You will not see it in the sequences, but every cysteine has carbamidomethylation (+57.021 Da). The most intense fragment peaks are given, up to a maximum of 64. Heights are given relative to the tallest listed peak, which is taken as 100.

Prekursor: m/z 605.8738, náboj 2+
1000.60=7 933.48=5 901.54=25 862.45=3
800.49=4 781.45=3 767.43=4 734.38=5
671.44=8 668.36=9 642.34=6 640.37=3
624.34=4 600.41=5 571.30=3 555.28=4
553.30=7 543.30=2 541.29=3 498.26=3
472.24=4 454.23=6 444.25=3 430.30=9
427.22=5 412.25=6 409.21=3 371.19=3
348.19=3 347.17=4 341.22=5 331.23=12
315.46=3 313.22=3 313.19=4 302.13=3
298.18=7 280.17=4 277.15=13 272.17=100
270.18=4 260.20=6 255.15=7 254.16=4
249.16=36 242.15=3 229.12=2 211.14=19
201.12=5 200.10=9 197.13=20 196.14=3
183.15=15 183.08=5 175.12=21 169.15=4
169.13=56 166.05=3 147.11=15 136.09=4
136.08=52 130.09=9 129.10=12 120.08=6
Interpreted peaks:
ion	m/z
y1	147.11
y2	260.20
y3	331.23
y4	430.30
y6	600.41
y7	671.44
y8	800.49
y9	901.54
y10	1000.60
b2	211.14
b7	668.36
b8	781.45
y1-H2O	129.10
y1-NH3	130.09
y3-H2O	313.22
a2	183.15
internal AGL	242.15
internal GLV	270.18
internal PVT-H2O	280.17
internal PVT	298.18
internal TEA	302.13
internal AGLV	341.22
internal EAGL	371.19
internal PVTE	427.22
internal PVTEA	498.26
internal PVTEAG	555.28
Assignment: IPVTEAGLVAIK
Probability correct: 0.99
Other possibilities: -
PTMs: none | Molecular formula: C56H99N13O16 | Theoretical neutral mass: 1209.7333 Da | Error: -0.2 ppm | Protein: Fructose-6-phosphate aldolase (fsaA, B4EY29) | Organism: Proteus mirabilis | Observed mass: 1209.733 Da | Order taken from the database: I1-P2

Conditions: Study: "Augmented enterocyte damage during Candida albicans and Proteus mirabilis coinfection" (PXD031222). The study's record names Candida albicans and Proteus mirabilis HI4320. Digestion enzyme: trypsin. Acquisition was done on Q Exactive HF.